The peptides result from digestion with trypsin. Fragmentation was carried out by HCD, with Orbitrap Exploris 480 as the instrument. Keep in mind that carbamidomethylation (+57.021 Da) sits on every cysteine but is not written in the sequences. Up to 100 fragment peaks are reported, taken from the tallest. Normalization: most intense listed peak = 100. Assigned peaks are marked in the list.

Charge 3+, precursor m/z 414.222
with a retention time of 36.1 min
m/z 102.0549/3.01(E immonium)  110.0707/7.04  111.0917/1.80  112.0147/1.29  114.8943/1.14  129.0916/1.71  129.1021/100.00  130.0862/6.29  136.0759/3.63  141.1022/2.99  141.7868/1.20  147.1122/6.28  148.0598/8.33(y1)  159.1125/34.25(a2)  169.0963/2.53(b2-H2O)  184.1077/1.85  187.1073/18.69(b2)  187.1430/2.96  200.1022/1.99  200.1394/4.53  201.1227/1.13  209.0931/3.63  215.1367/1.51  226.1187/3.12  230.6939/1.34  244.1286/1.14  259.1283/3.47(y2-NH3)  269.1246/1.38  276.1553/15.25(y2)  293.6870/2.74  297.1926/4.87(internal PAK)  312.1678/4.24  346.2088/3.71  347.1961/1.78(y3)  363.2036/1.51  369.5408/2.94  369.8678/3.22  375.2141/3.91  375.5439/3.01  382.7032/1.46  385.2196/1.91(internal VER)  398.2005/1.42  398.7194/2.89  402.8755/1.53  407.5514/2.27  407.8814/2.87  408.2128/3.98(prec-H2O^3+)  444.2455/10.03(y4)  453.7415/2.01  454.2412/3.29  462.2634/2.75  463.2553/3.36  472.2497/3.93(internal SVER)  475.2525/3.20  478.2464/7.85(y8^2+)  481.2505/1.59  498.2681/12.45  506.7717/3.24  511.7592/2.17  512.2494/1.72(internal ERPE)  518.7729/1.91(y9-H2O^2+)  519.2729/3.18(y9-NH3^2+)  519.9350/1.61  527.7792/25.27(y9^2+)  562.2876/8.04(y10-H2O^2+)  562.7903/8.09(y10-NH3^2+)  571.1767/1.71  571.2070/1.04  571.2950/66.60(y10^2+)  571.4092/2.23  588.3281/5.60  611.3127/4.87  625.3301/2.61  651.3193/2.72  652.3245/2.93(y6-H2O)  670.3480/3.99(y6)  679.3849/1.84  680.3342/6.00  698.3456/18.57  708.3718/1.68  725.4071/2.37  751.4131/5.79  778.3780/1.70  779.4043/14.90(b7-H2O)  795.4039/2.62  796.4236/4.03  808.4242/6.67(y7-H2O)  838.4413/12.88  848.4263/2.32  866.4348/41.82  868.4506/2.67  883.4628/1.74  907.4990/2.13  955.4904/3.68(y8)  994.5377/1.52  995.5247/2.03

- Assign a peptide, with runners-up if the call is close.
  VSVERPEPAKE (very high, 99%)
Probable second peptide in the scan: DKAQAHIEAGAK (3+), giving y1 = 147.1122, b2 = 244.1286, y4 = 346.2088, y5 = 475.2525, b6 = 651.3193, y10 = 995.5247